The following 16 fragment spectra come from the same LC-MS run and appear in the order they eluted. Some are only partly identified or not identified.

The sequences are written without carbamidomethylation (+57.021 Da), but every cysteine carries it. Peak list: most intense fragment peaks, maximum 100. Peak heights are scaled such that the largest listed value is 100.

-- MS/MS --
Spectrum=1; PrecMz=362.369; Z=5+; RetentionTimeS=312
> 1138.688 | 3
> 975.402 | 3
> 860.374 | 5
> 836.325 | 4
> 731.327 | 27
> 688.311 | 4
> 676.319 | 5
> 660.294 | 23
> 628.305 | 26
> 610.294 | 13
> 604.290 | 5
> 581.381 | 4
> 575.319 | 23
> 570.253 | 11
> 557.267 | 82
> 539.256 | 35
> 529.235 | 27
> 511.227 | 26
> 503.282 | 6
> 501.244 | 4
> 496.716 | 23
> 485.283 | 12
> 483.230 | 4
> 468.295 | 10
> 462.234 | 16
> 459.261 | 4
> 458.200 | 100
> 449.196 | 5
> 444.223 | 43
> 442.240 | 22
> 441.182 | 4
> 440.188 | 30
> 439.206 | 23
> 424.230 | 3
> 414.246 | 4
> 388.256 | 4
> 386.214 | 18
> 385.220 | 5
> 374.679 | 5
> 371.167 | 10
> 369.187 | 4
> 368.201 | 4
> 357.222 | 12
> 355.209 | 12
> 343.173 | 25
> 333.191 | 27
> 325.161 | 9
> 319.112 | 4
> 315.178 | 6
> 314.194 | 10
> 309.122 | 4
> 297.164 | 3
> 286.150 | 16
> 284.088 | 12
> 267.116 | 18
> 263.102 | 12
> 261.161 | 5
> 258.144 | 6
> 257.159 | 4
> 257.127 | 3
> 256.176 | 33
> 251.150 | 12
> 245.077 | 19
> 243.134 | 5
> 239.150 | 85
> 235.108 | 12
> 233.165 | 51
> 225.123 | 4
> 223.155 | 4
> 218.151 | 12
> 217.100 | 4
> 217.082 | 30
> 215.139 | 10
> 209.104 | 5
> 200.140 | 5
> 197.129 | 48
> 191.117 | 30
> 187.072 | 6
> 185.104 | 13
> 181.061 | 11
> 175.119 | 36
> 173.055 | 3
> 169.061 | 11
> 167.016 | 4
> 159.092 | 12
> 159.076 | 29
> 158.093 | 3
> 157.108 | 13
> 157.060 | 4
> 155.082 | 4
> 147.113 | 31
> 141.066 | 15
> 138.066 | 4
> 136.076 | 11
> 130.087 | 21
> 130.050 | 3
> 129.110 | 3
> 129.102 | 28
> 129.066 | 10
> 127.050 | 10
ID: no confident match
Precursor neutral mass: 1806.809 Da

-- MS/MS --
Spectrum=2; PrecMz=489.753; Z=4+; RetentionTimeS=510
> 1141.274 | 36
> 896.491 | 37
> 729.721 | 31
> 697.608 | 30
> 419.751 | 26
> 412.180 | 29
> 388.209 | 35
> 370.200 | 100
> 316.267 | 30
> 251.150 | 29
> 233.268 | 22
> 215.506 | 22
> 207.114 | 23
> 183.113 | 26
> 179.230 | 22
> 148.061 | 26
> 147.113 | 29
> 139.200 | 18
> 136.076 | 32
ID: HLHIALQHSHDFMLEK (possible, 55%)
Precursor neutral mass: 1954.983 Da
Fragment assignments: b3-H2O 370.200, b3 388.209, b2 251.150, y1 147.113

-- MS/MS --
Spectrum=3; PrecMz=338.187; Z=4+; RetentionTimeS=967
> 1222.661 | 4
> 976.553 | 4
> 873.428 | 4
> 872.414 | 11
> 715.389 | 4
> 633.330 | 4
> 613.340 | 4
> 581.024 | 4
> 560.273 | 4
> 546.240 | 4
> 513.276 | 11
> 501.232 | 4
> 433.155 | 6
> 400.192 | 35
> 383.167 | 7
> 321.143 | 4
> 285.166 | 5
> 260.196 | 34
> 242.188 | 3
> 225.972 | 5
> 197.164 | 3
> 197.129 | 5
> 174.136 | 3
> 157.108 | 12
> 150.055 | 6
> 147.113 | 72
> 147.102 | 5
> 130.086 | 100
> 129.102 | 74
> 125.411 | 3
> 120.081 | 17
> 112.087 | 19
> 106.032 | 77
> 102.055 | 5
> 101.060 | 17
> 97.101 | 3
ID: unassigned
Precursor neutral mass: 1348.719 Da

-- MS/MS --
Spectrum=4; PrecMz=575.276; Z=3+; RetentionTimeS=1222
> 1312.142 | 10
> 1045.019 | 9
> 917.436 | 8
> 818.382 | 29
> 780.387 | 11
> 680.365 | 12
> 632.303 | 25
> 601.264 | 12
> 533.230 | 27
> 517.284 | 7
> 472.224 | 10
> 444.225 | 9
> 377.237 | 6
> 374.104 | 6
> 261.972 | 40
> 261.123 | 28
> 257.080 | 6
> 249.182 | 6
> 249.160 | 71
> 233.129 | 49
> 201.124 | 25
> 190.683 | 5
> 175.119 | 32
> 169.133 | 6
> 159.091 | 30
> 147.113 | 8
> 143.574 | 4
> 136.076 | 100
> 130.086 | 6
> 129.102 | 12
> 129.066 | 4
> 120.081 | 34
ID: unassigned
Precursor neutral mass: 1722.806 Da

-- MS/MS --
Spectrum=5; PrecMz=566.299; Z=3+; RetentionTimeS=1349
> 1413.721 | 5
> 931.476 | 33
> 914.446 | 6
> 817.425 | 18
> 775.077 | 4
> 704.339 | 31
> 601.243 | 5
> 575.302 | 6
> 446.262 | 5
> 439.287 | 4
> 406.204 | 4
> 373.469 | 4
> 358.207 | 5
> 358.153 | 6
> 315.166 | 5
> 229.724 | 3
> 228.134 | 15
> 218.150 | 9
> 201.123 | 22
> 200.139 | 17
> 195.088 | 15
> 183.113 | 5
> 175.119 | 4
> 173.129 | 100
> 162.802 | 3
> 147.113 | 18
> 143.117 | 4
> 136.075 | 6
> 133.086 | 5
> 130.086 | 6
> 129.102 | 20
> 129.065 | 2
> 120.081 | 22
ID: unknown
Precursor neutral mass: 1695.875 Da
Some peaks fit a peptide that may have been co-isolated: SLNIEEDIAK/2 at m/z 566.30, with y1 147.113, b2 201.123, y2 218.150, b3 315.166, y4 446.262, y5 575.302, y7 817.425, b8 914.446, y8 931.476

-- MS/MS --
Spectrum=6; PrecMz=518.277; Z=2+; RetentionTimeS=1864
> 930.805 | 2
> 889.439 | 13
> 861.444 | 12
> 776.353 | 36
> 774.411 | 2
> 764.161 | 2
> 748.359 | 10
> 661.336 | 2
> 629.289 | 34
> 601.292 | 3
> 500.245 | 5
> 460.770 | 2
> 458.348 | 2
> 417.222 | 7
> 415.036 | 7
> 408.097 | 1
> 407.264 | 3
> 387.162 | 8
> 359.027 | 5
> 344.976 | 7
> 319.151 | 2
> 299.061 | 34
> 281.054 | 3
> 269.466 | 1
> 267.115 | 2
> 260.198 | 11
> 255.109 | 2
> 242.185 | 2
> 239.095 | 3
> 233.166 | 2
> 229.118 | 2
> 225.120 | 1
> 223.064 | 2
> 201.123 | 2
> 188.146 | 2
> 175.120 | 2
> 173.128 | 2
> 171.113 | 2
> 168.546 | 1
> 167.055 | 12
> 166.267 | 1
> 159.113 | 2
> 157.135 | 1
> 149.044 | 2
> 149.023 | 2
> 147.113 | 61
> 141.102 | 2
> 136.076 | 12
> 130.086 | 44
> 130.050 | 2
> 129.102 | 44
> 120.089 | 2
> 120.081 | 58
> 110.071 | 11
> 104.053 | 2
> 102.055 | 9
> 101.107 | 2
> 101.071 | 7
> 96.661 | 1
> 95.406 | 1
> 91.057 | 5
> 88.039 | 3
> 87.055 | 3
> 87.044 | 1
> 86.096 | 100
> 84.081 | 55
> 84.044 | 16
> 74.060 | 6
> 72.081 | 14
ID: EVREDFLK (unlikely, 25%)
Precursor neutral mass: 1034.539 Da
Fragment assignments: immonium L/I 86.096, y1 147.113, immonium F 120.081, immonium K-NH3 84.081, y1-H2O 129.102, y1-NH3 130.086, b6 776.353, b5 629.289, immonium E-H2O 84.044, immonium V 72.081, b7 889.439, a7 861.444, y2 260.198, a6 748.359, a1 102.055, internal-VRED 500.245, immonium D 88.039, a5 601.292, y3 407.264, b2 229.118, y2-H2O 242.185, a2 201.123, immonium K 101.107

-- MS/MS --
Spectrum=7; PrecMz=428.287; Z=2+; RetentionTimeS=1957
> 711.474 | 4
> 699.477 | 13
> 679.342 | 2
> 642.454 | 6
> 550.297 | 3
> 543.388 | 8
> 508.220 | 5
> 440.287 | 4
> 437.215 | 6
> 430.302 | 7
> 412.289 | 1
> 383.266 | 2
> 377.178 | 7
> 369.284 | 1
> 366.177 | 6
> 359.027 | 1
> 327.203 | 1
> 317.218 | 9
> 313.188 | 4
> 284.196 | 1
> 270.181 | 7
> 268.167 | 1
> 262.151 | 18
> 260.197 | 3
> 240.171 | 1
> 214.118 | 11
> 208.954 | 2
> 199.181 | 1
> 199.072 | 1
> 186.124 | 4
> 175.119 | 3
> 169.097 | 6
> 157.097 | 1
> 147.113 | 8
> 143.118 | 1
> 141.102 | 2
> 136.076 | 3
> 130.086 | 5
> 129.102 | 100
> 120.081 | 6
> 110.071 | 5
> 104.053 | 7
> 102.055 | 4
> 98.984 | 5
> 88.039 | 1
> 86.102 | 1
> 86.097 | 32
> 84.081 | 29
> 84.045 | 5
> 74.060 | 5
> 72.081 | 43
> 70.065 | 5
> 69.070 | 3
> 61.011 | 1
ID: KSPLVIAK (unlikely, 30%)
Precursor neutral mass: 854.559 Da
Fragment assignments: y1-H2O 129.102, immonium V 72.081, immonium L/I 86.097, immonium K-NH3 84.081, y1 147.113, y5 543.388, y4 430.302, immonium P 70.065, y1-NH3 130.086, b3 313.188, internal-VIA 284.196, y4-H2O 412.289
Probable second peptide in the scan: DIHALEVMDSR/3 at m/z 429.21, with y1 175.119, y2 262.151, b3 366.177, y3 377.178, b4 437.215, y4 508.220, b5 550.297, b6 679.342

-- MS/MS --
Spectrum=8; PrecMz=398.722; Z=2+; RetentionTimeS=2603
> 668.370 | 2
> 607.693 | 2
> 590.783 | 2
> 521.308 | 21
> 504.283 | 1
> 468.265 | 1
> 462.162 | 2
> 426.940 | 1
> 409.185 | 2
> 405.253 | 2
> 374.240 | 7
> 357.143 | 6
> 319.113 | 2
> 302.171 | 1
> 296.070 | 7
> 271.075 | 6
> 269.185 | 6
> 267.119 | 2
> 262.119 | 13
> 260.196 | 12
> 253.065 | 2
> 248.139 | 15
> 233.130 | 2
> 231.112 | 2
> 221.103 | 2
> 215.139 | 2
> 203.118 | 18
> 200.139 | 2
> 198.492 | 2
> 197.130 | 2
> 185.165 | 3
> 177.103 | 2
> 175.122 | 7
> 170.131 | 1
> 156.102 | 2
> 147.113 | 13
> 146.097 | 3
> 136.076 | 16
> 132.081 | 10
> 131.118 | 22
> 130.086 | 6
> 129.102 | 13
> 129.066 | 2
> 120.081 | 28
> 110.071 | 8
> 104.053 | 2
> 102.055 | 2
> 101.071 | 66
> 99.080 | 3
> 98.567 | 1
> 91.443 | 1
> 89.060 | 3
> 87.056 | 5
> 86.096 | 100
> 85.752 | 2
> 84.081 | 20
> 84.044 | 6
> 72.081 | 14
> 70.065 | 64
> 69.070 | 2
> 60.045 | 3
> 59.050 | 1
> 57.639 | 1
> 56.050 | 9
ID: AFGFNLK (possible, 55%)
Precursor neutral mass: 795.429 Da
Fragment assignments: immonium L/I 86.096, immonium F 120.081, y4 521.308, immonium K-NH3 84.081, a3 248.139, y1 147.113, y1-H2O 129.102, y2 260.196, y3 374.240, y1-NH3 130.086, immonium N 87.056, y4-NH3 504.283

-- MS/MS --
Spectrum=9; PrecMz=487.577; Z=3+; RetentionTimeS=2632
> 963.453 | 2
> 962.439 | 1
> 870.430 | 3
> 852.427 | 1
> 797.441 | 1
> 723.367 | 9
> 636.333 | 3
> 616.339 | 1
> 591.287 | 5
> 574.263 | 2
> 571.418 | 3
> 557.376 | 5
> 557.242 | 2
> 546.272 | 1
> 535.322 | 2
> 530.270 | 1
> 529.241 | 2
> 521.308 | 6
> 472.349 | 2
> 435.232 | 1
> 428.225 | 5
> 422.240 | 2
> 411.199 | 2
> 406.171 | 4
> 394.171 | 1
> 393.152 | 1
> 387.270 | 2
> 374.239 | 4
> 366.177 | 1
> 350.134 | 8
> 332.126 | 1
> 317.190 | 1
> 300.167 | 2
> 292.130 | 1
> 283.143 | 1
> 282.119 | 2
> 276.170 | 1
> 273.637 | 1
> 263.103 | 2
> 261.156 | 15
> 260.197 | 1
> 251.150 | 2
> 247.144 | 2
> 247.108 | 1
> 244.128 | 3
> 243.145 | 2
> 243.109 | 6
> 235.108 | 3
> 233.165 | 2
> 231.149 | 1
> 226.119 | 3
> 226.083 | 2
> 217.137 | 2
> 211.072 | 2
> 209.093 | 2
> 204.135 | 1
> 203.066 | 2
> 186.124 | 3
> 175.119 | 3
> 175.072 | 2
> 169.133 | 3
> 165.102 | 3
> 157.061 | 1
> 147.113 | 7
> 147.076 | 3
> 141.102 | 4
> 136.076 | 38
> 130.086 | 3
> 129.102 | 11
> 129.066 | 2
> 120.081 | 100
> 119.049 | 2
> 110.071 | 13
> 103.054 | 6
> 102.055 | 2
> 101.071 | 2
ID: none found
Precursor neutral mass: 1459.709 Da

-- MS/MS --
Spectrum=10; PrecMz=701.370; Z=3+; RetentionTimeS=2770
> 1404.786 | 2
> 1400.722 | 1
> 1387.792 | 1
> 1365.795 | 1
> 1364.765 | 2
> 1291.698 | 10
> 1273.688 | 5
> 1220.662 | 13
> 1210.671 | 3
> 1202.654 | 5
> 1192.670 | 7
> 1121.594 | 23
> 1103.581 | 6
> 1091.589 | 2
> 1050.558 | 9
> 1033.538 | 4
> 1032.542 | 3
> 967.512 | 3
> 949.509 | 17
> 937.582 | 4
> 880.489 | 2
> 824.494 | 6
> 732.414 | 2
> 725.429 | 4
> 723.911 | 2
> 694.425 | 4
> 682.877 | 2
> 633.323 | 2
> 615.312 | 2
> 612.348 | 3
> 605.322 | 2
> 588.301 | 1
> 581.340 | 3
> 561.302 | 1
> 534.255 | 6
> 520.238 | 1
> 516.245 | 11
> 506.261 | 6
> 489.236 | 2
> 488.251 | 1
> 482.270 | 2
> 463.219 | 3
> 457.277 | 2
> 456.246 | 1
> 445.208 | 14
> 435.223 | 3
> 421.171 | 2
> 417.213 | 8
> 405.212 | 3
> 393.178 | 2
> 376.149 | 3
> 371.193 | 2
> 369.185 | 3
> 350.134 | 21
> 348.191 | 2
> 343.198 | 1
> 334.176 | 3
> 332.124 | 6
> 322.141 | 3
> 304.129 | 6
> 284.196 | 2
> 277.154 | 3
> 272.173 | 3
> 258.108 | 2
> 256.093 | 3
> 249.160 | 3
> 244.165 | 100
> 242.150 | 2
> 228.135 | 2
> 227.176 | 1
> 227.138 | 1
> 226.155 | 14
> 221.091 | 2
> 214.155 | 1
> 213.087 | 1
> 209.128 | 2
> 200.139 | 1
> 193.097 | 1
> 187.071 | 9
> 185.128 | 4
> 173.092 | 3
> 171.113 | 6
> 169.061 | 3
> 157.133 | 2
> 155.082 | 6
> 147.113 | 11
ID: EGYLAIAM(+15.99)NGEIVLRPDPK (probable, 95%)
Elemental formula: C93H152N24O29S
Backbone bonds with an ion: 11 of 18
Protein: Neuraminyllactose-binding hemagglutinin (AA973_02690, A0A1A9H819)
Residues: 116-134
Precursor neutral mass: 2101.088 Da
Fragment assignments: y2 244.165, b3 350.134, y17-H2O²⁺ 949.509, y2-H2O 226.155, b4-H2O 445.208, y11-NH3 1220.662, y1 147.113, b5-H2O 516.245, b2 187.071, y7 824.494, a5 506.261, b3-H2O 332.124, b5 534.255, y8 937.582, internal-LA 185.128, y6 725.429, internal-GYL 334.176, internal-YL-CO 249.160, b4 463.219, a4 435.223, internal-GYLA 405.212, internal-YL 277.154, b2-H2O 169.061, internal-RPD 369.185, a3 322.141, y5 612.348, internal-LRPD 482.270, internal-GY 221.091, internal-YLA 348.191, internal-LA-CO 157.133, y4 456.246, y2-NH3 227.138, internal-GY-CO 193.097, internal-PD 213.087

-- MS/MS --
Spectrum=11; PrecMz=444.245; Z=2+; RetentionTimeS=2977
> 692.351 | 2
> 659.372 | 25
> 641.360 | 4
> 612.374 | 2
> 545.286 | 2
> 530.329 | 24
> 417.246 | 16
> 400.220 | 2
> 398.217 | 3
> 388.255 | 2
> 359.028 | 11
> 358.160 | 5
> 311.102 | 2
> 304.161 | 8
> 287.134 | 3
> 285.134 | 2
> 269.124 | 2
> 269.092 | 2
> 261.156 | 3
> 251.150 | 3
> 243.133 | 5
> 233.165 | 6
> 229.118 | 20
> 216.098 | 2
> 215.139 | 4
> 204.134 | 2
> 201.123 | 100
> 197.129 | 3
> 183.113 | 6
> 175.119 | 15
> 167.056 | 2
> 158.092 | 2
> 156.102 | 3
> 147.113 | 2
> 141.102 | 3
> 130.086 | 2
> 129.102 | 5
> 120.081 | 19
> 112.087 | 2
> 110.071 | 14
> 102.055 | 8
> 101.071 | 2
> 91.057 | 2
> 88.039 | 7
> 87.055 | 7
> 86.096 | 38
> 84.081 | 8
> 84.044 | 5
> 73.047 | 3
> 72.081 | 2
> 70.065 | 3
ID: DLELLER (probable, 85%)
Elemental formula: C38H66N10O14
Backbone bonds with an ion: 5 of 6
Precursor neutral mass: 886.475 Da
Fragment assignments: a2 201.123, immonium L/I 86.096, y5 659.372, y4 530.329, b2 229.118, y3 417.246, y1 175.119, y2 304.161, immonium E 102.055, a1 88.039, immonium E-H2O 84.044, b3 358.160, internal-LE 243.133, internal-LE-CO 215.139, y5-H2O 641.360, y2-NH3 287.134, y1-NH3 158.092, y3-NH3 400.220, immonium R-NH3 112.087

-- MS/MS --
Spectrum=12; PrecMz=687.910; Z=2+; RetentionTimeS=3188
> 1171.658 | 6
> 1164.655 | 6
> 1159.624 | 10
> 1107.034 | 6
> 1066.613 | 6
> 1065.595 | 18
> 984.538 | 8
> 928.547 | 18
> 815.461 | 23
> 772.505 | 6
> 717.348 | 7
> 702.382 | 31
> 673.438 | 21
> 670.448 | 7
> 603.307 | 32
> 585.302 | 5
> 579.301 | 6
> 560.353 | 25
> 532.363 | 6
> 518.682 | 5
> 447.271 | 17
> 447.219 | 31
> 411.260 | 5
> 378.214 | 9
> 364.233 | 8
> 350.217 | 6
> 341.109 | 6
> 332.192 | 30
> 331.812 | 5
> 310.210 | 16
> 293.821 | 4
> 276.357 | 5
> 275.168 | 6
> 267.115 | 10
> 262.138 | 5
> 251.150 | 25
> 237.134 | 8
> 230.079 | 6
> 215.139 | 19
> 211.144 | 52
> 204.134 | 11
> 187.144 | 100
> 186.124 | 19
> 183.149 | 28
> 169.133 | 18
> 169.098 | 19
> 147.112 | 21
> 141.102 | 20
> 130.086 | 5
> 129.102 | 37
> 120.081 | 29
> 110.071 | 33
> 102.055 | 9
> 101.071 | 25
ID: no reliable match
Precursor neutral mass: 1373.805 Da

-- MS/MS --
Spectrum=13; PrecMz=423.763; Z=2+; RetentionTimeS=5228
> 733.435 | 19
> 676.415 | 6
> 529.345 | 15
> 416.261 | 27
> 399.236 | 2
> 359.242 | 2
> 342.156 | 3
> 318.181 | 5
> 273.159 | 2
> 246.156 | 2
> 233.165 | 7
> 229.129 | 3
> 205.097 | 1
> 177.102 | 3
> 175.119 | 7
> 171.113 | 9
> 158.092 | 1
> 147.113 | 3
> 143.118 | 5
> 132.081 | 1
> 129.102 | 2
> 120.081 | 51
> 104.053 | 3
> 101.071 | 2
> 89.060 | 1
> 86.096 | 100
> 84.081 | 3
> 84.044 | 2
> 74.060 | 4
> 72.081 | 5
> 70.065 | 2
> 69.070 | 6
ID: LGYIPKR (unlikely, 30%)
Precursor neutral mass: 845.511 Da
Fragment assignments: immonium L/I 86.096, y6 733.435, b2 171.113, y1 175.119, y5 676.415, a2 143.118, immonium K-NH3 84.081, immonium P 70.065, y1-NH3 158.092

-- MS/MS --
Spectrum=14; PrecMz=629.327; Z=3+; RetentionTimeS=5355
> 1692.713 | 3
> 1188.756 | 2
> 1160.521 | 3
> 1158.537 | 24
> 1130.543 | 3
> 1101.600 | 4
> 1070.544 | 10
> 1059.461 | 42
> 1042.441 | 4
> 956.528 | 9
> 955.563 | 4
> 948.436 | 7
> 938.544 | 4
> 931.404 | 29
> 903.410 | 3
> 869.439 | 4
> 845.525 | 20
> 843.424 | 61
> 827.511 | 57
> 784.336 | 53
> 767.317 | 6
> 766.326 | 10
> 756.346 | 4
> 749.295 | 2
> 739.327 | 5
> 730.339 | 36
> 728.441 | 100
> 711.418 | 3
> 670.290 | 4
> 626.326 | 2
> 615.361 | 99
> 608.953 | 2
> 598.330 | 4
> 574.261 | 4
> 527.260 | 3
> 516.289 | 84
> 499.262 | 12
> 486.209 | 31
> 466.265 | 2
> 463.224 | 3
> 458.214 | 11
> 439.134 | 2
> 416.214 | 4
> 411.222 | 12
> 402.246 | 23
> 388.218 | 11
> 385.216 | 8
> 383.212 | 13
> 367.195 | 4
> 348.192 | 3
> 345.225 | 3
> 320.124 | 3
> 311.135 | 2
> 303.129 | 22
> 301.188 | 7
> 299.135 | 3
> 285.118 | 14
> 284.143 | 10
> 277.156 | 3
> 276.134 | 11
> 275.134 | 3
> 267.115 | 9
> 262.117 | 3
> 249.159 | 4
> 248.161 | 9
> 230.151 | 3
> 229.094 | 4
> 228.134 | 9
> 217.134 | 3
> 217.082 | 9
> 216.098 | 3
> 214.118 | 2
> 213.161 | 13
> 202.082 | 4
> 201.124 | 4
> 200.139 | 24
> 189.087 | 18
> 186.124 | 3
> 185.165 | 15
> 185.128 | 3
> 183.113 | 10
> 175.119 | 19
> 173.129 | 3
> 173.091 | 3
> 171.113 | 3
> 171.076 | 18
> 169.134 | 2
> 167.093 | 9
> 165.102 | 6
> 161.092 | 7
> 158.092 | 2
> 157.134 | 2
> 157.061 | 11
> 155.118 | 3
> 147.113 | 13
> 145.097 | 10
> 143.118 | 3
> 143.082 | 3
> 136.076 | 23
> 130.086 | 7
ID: not identified
Precursor neutral mass: 1884.959 Da

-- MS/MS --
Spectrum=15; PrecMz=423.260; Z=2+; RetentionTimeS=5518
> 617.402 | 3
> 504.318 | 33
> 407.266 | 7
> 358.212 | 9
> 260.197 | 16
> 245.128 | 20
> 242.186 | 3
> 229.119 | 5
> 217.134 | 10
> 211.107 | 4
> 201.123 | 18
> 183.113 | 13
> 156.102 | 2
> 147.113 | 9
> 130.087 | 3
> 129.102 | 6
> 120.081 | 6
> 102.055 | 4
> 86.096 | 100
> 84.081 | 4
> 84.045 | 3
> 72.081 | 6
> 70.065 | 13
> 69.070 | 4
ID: EVIPFLK (probable, 95%)
Elemental formula: C42H68N8O10
Backbone bonds with an ion: 5 of 6
Protein: Ketol-acid reductoisomerase (NADP(+)) (ilvC, O25097)
Residues: 94-100
Precursor neutral mass: 844.505 Da
Fragment assignments: immonium L/I 86.096, y4 504.318, internal-PF 245.128, a2 201.123, y2 260.197, immonium P 70.065, internal-PF-CO 217.134, y1 147.113, internal-IPF 358.212, y3 407.266, immonium V 72.081, y1-H2O 129.102, immonium F 120.081, b2 229.119, immonium K-NH3 84.081, a1 102.055, b2-H2O 211.107, y1-NH3 130.087, y5 617.402, y2-H2O 242.186, immonium E-H2O 84.045

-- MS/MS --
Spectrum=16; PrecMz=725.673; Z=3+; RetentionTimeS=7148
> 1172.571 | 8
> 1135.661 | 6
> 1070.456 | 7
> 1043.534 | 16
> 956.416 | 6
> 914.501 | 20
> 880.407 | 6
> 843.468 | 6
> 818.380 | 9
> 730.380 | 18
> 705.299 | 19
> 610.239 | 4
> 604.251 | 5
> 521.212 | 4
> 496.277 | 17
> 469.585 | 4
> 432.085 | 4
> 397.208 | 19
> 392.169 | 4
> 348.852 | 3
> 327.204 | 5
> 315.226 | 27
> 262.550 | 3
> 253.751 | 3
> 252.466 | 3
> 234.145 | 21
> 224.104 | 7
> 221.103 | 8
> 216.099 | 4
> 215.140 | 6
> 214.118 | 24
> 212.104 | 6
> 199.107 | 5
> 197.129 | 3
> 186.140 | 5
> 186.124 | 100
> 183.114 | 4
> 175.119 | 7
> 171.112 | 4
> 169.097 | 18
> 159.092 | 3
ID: no confident match
Precursor neutral mass: 2173.997 Da

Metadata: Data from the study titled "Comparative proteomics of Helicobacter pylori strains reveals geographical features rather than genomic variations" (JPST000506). Sample conditions: organism: Helicobacter pylori. Digestion: trypsin.